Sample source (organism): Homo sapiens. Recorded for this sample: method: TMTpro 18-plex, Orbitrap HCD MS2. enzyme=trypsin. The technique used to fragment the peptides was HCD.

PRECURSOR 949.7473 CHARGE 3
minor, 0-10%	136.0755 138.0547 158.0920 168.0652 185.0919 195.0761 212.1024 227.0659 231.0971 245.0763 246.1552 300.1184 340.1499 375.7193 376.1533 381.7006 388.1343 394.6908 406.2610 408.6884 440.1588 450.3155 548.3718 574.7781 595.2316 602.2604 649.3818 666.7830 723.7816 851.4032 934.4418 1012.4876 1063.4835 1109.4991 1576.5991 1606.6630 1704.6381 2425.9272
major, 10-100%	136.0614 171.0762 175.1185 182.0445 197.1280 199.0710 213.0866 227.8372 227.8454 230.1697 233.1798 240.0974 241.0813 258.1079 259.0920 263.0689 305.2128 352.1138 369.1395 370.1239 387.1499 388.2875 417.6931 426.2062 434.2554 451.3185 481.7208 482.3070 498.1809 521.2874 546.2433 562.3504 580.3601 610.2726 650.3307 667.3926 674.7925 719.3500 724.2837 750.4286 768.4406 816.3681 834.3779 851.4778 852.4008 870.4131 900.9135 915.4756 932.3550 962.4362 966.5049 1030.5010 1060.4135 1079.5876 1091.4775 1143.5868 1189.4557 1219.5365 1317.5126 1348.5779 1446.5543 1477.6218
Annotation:
451.3185	y1
580.3601	y2
667.3926	y3
768.4406	y4
915.4756	y5
1030.5010	y6
1143.5868	y7
434.2554	b1
521.2874	b2
650.3307	b3
932.3550	b5
1060.4135	b6
1189.4557	b7
1317.5126	b8
1446.5543	b9
1704.6381	b11
562.3504	y2-H2O
649.3818	y3-H2O
750.4286	y4-H2O
375.7193	y4-H2O++
851.4778	y5-CH4SO
966.5049	y6-CH4SO
1012.4876	y6-H2O
1079.5876	y7-CH4SO
719.3500	b4-H3PO4
834.3779	b5-H3PO4
962.4362	b6-H3PO4
1091.4775	b7-H3PO4
1219.5365	b8-H3PO4
1348.5779	b9-H3PO4
1477.6218	b10-H3PO4
1606.6630	b11-H3PO4
406.2610	a1
231.0971	int EE-CO
240.0974	int QE-H2O
241.0813	int EE-H2O
258.1079	int QE
259.0920	int EE
263.0689	int DM[Oxidation]
369.1395	int EQE-H2O
370.1239	int EEE-H2O
376.1533	int IDM[Oxidation]
387.1499	int EQE
388.1343	int EEE
305.2128	cleaved tag
Top candidate: [TMTpro]-ESES[Phospho]DQEQEEEIDM[Oxidation]TSEK[TMTpro] [99%]
Modified residues: a TMTpro tag on the N-terminus, phosphorylation on S4, oxidation on M14 and a TMTpro tag on K18 | Calculated mass: 2846.2186 Da | Precursor error: +0.5 ppm | Bond coverage: 15 of 17 | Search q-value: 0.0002 | Organism: Homo sapiens | Order not shown by the fragments: S4-D5